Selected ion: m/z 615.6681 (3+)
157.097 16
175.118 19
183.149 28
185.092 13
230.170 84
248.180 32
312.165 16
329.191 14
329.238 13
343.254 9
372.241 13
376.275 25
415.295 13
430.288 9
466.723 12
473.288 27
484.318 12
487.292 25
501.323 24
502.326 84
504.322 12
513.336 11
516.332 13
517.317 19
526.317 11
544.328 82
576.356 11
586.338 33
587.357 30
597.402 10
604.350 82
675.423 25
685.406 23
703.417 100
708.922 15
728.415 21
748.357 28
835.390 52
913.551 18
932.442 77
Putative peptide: [TMT6plex]-VTSSVPLPSGSTSSPGR
Confidence in the match: very strong
PTMs: a TMT 6/10/11-plex tag on the N-terminus; Molecular formula: C75[13C]4H134N21[15N]O28; Precursor mass error: -1.0 ppm; Share of listed intensity explained: 57%; Source protein: Sorting nexin-17 (SNX17, Q15036); Residues: 323-339; Taxon: Homo sapiens
Fragment assignments:
* 175.118 = y1+
* 329.191 = y3+
* 748.357 = y8+
* 835.390 = y9+
* 932.442 = y10+
* 466.723 = y10++
* 329.238 = b1+
* 430.288 = b2+
* 517.317 = b3+
* 604.350 = b4+
* 703.417 = b5+
* 913.551 = b7+
* 312.165 = y3-NH3+
* 586.338 = b4-H2O+
* 685.406 = b5-H2O+
* 576.356 = a4+
* 675.423 = a5+
* 157.097 = internal PS-CO
* 185.092 = internal PS
* 230.170 = cleaved tag

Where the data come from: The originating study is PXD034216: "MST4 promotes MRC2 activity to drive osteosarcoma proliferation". Taxonomy: Homo sapiens. Sample details: strain: SaOS-2; material: osteosarcoma cells; tmt mix: MST4 overexpression and empty vector control, three replicates each. Digested with trypsin. Spectra were recorded on Orbitrap Fusion using HCD fragmentation.